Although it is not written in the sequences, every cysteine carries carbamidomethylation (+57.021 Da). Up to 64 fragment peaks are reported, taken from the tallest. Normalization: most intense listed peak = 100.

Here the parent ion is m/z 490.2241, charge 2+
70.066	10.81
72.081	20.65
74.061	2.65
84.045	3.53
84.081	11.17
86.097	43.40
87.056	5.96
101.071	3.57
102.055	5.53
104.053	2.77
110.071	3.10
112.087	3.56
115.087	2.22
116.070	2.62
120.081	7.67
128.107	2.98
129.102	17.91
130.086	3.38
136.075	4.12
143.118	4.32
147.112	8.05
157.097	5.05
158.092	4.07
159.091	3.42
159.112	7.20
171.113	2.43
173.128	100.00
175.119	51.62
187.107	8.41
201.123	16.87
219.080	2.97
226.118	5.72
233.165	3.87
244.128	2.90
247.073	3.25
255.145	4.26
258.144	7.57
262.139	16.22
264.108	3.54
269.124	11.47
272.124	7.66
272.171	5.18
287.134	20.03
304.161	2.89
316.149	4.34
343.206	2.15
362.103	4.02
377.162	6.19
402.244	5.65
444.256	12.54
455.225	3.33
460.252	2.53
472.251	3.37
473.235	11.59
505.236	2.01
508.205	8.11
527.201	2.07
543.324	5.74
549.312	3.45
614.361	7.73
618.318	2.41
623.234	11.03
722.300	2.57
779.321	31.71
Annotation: 72.081 = imm. V, 84.081 = imm. K-NH3, 86.097 = imm. L/I, 104.053 = imm. M, 129.102 = y1-H2O, 130.086 = y1-NH3, 143.118 = int LG-CO, 147.112 = y1, 157.097 = int GV, 171.113 = int LG, 173.128 = a2, 201.123 = b2, 219.080 = int DM-CO, 244.128 = y2-H2O, 247.073 = int DM, 258.144 = b3, 262.139 = y2, 272.124 = int GVD, 362.103 = int DMD, 377.162 = y3, 508.205 = y4, 623.234 = y5, 722.300 = y6, 779.321 = y7
Top candidate: SLGVDMDDK - almost certain
Molecular formula: C39H66N10O17S; Calculated monoisotopic mass: 978.4328 Da; Bonds covered: 7 of 8; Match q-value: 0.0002; Protein: GTP-binding protein 4 (Gtpbp4, Q99ME9); Location: 526-534; Species: Mus musculus; Order not fixed by the main ion series: S1-L2
Probable co-eluting peptide: KKAELEGVAVTAPR, charge 3, m/z 490.29; its peaks: 175.119 = y1, 272.171 = y2, 343.206 = y3, 444.256 = y4, 543.324 = y5, 614.361 = y6

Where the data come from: Origin (species): Mus musculus. Conditions of this sample: strain: Pkd1 flox/flox; Pax8rtTA; TetOCre; material: primary kidney cell culture; extract: anti-Anks3 immunoprecipitate, 75 kDa gel band. Cleaved with trypsin. Spectra were acquired on Q Exactive Plus.